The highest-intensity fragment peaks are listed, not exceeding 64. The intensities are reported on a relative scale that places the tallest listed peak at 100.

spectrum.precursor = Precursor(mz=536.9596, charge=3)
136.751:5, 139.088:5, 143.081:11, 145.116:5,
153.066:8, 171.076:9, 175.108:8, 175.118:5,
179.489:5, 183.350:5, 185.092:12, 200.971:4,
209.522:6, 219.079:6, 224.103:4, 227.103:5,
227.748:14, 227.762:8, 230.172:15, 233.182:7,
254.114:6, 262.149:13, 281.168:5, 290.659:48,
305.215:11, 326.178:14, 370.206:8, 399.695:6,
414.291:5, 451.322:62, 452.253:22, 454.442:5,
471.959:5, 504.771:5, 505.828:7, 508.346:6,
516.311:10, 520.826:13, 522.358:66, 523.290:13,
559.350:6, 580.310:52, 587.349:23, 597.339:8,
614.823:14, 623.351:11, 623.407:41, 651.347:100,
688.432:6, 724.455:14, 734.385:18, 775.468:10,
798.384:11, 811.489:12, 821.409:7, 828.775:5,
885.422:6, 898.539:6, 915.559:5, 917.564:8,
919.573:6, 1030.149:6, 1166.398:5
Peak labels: 451.32 [y1], 522.36 [y2], 623.41 [y3], 724.46 [y4], 811.49 [y5], 452.25 [b1], 523.29 [b2], 580.31 [b3], 651.35 [b4], 798.38 [b5], 885.42 [b6], 516.31 [b3-CH4SO], 587.35 [b4-CH4SO], 734.39 [b5-CH4SO], 623.35 [a4], 219.08 [internal-AM[+15.9949]], 305.22 [cleaved tag]
Peptide matches:
- [+304.2071]-M[+15.9949]AGAM[+15.9949]STTAK[+304.2071] | 99%
Formula: C54[13C]14H119N13[15N]4O22S2 | Monoisotopic mass: 1607.8508 Da | Error: +3.8 ppm | Intensity explained: 56% | Bonds covered: 9 of 9 | Protein match: Charged multivesicular body protein 2b (CHMP2B, Q9UQN3) | Taxon: Homo sapiens | Order taken from the database: none

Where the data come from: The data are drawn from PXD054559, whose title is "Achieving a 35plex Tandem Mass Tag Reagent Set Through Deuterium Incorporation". The origin of the sample is Homo sapiens. Conditions of this sample: material: cells. Digest: trypsin. Fragmentation | HCD.